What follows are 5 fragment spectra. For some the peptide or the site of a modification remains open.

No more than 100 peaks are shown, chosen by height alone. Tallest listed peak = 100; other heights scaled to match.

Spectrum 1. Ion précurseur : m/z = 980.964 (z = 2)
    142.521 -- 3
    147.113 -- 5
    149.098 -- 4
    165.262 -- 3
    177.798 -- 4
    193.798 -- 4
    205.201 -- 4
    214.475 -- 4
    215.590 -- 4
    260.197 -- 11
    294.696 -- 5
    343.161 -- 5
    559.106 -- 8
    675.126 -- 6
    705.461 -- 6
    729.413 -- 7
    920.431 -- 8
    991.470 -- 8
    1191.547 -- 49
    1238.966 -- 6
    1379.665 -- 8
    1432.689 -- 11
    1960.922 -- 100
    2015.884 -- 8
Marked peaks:
147.113  y1 +K
260.197  y2 +I
920.431  y9
991.470  y10 +A
1191.547  y12 +AE
1432.689  y14 +LQ
343.161  b4
1960.922  precursor
Top candidate: TPGSWLQAEAAGQSSDDIK
Assignment confidence: 90%
Could also be: none
Chemical formula: C83H129N23O32
Cleavages seen: 7 of 18
Source protein: WAS/WASL-interacting protein family member 3 (Wipf3, P0C7L0)
Position in protein: 453-471
Precursor neutral mass: 1959.913 Da

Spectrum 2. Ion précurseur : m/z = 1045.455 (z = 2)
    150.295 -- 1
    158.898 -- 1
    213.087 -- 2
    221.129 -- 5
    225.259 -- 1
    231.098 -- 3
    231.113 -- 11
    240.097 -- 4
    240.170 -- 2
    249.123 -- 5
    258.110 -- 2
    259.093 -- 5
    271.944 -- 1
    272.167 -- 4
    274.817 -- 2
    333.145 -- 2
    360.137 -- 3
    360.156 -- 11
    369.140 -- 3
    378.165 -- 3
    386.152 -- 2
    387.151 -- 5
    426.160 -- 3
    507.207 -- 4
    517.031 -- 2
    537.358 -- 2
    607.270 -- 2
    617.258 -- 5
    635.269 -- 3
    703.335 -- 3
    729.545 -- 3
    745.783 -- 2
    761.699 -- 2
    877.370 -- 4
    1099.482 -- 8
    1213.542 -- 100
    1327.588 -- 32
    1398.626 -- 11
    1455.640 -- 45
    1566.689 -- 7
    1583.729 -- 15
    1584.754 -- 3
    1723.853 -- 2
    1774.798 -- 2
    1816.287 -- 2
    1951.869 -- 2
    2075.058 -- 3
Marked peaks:
1583.729  y12
249.123  b2 +TF
378.165  b3 +E
507.207  b4 +E
703.335  y11-H2O(2+)
1566.689  y12-NH3
231.113  b2-H2O
360.156  b3-H2O
221.129  a2
Top candidate: TFEEC[Carbamidomethyl]LEFIHHNEDNR
Assignment confidence: 60%
Could also be: something unlisted (confidence 40%)
Precursor neutral mass: 2088.895 Da

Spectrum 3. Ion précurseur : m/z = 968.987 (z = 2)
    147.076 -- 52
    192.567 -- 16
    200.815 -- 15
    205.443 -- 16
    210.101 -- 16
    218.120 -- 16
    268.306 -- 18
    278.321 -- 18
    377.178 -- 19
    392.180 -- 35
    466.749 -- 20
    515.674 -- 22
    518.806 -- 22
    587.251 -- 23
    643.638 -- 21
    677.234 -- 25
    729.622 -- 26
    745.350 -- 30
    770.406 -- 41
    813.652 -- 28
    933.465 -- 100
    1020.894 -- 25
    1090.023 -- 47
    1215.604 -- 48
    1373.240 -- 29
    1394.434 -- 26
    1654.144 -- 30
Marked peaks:
147.076  y1 +Q
770.406  b8
933.465  b9 +Y
1215.604  b12 +PAN
392.180  internal YVE
Top candidate: LDSGQVGLYPANYVEAIQ
Assignment confidence: 60%
Could also be: something unlisted (confidence 40%)
Precursor neutral mass: 1935.959 Da

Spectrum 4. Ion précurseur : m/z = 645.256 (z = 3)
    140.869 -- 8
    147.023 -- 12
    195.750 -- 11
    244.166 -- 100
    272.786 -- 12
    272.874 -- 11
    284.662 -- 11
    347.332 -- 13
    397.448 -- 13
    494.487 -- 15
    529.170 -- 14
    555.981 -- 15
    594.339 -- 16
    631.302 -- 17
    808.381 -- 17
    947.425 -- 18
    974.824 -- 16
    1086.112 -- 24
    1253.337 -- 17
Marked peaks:
244.166  y2 +PK
631.302  y7
Top candidate: ANEEDEQEEGGDGASGDPK
Assignment confidence: 60%
Could also be: something unlisted (confidence 40%)
Precursor neutral mass: 1932.746 Da

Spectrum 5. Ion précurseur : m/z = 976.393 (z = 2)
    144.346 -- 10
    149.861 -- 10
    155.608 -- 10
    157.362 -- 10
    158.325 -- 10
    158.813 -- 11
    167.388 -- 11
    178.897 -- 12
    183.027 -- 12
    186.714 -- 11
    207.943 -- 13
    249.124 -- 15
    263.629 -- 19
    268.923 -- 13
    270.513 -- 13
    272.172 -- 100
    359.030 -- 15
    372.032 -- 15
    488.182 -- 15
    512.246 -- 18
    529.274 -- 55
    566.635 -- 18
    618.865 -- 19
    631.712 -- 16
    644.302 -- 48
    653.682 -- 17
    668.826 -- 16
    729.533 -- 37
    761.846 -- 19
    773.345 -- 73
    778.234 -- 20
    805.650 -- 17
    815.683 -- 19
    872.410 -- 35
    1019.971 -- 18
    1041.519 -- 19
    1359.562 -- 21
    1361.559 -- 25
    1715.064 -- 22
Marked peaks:
272.172  y2 +PR
529.274  y4 +QE
644.302  y5 +D
773.345  y6 +E
872.410  y7 +V
1359.562  y11
512.246  y4-NH3
488.182  b5-H2O
249.124  a2
Top candidate: EFGDGSDENEVEDQEPR
Assignment confidence: 90%
Could also be: none
Chemical formula: C78H114N22O37
Cleavages seen: 6 of 16
Source protein: DnaJ homolog subfamily C member 21 (Dnajc21, E9Q8D0)
Position in protein: 278-294
Precursor neutral mass: 1950.771 Da

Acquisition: Derived from Mus musculus. Desthiobiotinylated in vitro transcribed RNA probes on streptavidin beads incubated with differentiated CAD or N2a cell lysate; eluates TCA-precipitated, microwave-assisted trypsin digestion; nanoAcquity UPLC with Q Exactive, HCD; MaxQuant label-free. The proteins were cleaved with trypsin. Data acquired on Q Exactive HF. The peak lists were processed by MaxQuant, which moves fragments of known charge to their 1+ m/z.